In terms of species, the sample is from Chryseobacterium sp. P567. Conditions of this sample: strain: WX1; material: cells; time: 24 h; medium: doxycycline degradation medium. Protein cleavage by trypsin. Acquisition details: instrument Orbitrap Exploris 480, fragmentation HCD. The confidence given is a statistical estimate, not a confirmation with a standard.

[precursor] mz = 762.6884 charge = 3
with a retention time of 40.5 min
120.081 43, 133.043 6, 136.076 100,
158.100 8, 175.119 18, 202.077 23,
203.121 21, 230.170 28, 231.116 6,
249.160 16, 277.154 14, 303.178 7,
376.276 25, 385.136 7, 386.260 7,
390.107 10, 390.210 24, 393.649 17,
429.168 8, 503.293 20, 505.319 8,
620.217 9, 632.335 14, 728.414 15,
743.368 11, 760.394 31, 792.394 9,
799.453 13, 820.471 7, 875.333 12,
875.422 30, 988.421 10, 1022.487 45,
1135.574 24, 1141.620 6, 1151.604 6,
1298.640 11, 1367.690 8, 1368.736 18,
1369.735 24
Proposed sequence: MVC(+57.02)DNPSALYLFDQELSQR
Probability: 0.99
Modified residues: carbamidomethylation on C3
Calculated mass: 2285.0457 Da
Error: -1.0 ppm
Intensity explained: 67%
Bond coverage: 13 of 18
Order not shown by the fragments: M1-V2, C3-N5, P6-A8
Peak labels:
136.076,Y immonium
1022.487,y8
120.081,F immonium
760.394,y6
875.422,y7
390.210,y3
1135.574,y9
203.121,a2
503.293,y4
175.119,y1
249.160,internal LY-CO
632.335,y5
277.154,internal LY
875.333,b8
1298.640,y10
743.368,y6-NH3
390.107,internal C(+57.02)DN
988.421,b9
620.217,b5
303.178,y2
231.116,b2
133.043,C(cam) immonium